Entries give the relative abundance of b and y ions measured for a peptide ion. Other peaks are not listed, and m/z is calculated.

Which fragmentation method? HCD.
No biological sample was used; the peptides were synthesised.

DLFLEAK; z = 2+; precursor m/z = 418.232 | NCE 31
147.113 12 y1
218.150 42 y2
229.118 23 b2
304.176 5 y5 2+
347.193 21 y3
376.187 2 b3
460.277 39 y4
607.345 100 y5
720.429 1 y6

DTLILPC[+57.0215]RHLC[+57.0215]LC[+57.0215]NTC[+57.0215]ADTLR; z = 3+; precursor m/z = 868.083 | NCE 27
175.119 3 y1
217.082 7 b2
330.166 33 b3
389.251 10 y3
443.250 23 b4
553.792 2 b9 2+
556.334 3 b5
575.315 1 y5
610.334 2 b10 2+
690.350 4 b11 2+
735.345 3 y6
746.892 2 b12 2+
813.417 1 b7
826.907 2 b13 2+
836.393 3 y7
883.929 2 b14 2+
895.416 2 y14 2+
950.436 4 y8
975.432 2 y15 2+
1023.958 100 y16 2+
1080.500 48 y17 2+
1106.578 2 b9
1107.500 1 b18 2+
1110.467 5 y9
1137.042 20 y18 2+
1193.584 4 y19 2+
1223.551 3 y10
1383.581 4 y11

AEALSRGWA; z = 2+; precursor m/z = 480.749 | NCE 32
201.087 53 b2
272.124 14 b3
276.134 2 y2
345.190 2 y6 2+
472.240 2 b5
489.257 4 y4
576.289 48 y5
628.341 2 b6
685.363 4 b7
689.373 41 y6
760.410 100 y7
871.442 5 b8
889.453 5 y8